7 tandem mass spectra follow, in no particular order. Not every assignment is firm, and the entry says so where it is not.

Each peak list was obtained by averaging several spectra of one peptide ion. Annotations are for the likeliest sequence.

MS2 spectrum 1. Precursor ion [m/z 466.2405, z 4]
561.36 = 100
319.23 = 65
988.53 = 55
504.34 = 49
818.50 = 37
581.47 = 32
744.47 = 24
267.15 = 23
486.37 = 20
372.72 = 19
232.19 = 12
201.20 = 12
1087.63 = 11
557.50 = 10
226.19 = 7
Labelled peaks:
232.19  y2+
319.23  y3+
561.36  y5+
744.47  b6+
372.72  b6++
988.53  b8+
1087.63  b9+
557.50  b15-H2O+++
Sequence: HHEILNEDVTLIESGR - 90%

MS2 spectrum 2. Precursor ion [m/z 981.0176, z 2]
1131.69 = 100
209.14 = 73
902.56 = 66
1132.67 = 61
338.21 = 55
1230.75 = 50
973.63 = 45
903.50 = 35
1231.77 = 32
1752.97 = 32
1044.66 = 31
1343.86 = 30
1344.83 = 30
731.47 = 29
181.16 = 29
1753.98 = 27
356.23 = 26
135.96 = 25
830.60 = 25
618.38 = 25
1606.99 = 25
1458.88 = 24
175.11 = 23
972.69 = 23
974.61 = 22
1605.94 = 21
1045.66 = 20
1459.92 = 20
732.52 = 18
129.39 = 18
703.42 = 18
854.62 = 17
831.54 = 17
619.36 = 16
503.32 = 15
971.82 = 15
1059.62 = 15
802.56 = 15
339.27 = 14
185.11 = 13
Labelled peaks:
175.11  y1+
338.21  y2+
902.56  y8+
973.63  y9+
1044.66  y10+
1131.69  y11+
1230.75  y12+
1343.86  y13+
1458.88  y14+
1605.94  y15+
1752.97  y16+
209.14  b2+
356.23  b3+
503.32  b4+
618.38  b5+
731.47  b6+
830.60  b7+
1059.62  b10+
181.16  a2+
703.42  a6+
802.56  a7+
135.96  imm Y
831.54  b7+ 13C
903.50  y8+ 13C
974.61  y9+ 13C
1045.66  y10+ 13C
1132.67  y11+ 13C
1231.77  y12+ 13C
1344.83  y13+ 13C
1459.92  y14+ 13C
1753.98  y16+ 13C
Sequence: HAFFDLVSAAPSPLVAYR - 99%

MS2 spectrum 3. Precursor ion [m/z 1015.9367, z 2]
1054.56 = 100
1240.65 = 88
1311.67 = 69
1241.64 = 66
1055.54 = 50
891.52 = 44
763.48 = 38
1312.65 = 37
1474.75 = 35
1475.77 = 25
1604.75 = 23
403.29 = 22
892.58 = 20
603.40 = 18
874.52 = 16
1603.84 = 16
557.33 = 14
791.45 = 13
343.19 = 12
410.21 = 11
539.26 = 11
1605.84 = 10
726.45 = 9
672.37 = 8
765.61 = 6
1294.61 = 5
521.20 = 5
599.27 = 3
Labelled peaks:
403.29  y4+
603.40  y6+
763.48  y7+
891.52  y8+
1054.56  y9+
1240.65  y10+
1311.67  y11+
1474.75  y12+
1603.84  y13+
557.33  b6+
791.45  b8+
874.52  y8-NH3+
1294.61  y11-NH3+
410.21  b5-H2O+
539.26  b6-H2O+
892.58  y8+ 13C
1055.54  y9+ 13C
1241.64  y10+ 13C
1312.65  y11+ 13C
1475.77  y12+ 13C
Sequence: GPSGEEYAWYQC[Carbamidomethyl]TVNGGR - 99%

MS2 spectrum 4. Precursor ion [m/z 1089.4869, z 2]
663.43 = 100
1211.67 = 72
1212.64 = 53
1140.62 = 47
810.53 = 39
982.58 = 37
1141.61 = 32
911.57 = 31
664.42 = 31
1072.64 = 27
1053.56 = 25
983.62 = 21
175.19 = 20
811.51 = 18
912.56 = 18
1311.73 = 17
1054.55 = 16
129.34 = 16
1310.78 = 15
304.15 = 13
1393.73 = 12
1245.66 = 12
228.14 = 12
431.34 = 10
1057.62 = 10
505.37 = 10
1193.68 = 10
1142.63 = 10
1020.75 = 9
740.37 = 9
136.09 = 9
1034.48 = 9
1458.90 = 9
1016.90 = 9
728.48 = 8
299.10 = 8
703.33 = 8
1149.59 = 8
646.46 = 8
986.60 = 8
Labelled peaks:
175.19  y1+
304.15  y2+
663.43  y5+
810.53  y6+
911.57  y7+
982.58  y8+
1053.56  y9+
1140.62  y10+
1211.67  y11+
1310.78  y12+
228.14  b3+
299.10  b4+
646.46  y5-NH3+
1193.68  y11-H2O+
703.33  b7-H2O+
431.34  a5+
136.09  imm Y
664.42  y5+ 13C
811.51  y6+ 13C
912.56  y7+ 13C
983.62  y8+ 13C
1054.55  y9+ 13C
1141.61  y10+ 13C
1212.64  y11+ 13C
Sequence: GVAAC[Carbamidomethyl]DM[Oxidation]M[Oxidation]VASAATFPYVER - 99%

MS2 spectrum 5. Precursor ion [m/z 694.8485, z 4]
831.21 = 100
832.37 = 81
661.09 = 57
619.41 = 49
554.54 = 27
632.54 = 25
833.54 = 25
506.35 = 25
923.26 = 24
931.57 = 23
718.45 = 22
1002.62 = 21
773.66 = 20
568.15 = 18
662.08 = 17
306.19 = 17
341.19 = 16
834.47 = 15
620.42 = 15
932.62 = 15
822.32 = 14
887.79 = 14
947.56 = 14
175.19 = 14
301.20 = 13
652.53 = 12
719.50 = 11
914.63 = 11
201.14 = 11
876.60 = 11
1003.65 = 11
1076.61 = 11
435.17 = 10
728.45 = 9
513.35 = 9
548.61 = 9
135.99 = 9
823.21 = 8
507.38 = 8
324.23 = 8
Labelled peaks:
175.19  y1+
306.19  y2+
435.17  y3+
506.35  y4+
619.41  y5+
718.45  y6+
931.57  y8+
1002.62  y9+
728.45  y13++
301.20  b2+
513.35  b4+
661.09  b11++
831.21  b14++
876.60  y16-H2O++
914.63  b16-H2O++ or y8-NH3+
135.99  imm Y
507.38  y4+ 13C
620.42  y5+ 13C
719.50  y6+ 13C
932.62  y8+ 13C
1003.65  y9+ 13C
Sequence: HYLVLHDQ[Deamidated]QEGPQDIAVNVLAEMR - 45%; alternatively HYLVLHDQQ[Deamidated]EGPQDIAVNVLAEMR - 45%; alternatively HYLVLHDQQEGPQ[Deamidated]DIAVNVLAEMR - 10%

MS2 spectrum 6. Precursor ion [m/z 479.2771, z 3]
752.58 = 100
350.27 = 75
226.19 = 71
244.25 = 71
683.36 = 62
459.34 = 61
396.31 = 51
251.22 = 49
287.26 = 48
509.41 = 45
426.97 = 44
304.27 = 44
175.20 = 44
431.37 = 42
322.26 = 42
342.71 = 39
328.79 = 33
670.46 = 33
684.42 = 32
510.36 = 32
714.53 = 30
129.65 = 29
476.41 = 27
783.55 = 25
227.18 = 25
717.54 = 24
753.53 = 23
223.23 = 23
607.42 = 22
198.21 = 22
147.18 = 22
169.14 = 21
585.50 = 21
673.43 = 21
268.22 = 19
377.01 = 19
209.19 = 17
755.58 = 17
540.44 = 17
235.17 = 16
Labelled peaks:
147.18  y1+
244.25  y2+
752.58  y7+
377.01  y7++
396.31  y11+++
251.22  b2+
322.26  b3+
459.34  b4+
342.71  b6++
426.97  b8++
476.41  b9++
540.44  b10++
226.19  y2-H2O+
304.27  b3-H2O+
223.23  a2+
753.53  y7+ 13C
Sequence: HLAHPQPAVQLPK - 99%

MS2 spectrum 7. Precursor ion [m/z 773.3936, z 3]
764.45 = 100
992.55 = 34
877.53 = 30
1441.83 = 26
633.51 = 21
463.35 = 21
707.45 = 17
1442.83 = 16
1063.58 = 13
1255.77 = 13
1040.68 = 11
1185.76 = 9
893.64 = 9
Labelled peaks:
463.35  y5+
707.45  y7+
764.45  y8+
877.53  y9+
992.55  y10+
1063.58  y11+
633.51  b6+
893.64  b8+
1040.68  b9+
1255.77  b12+
1441.83  b14+
1442.83  b14+ 13C
Sequence: GLLIVHPYFSGAADIGDEGTTGK - 90%

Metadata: organism=Zea mays. Fragmentation method: HCD. Fragment m/z values are accurate only to about 0.5.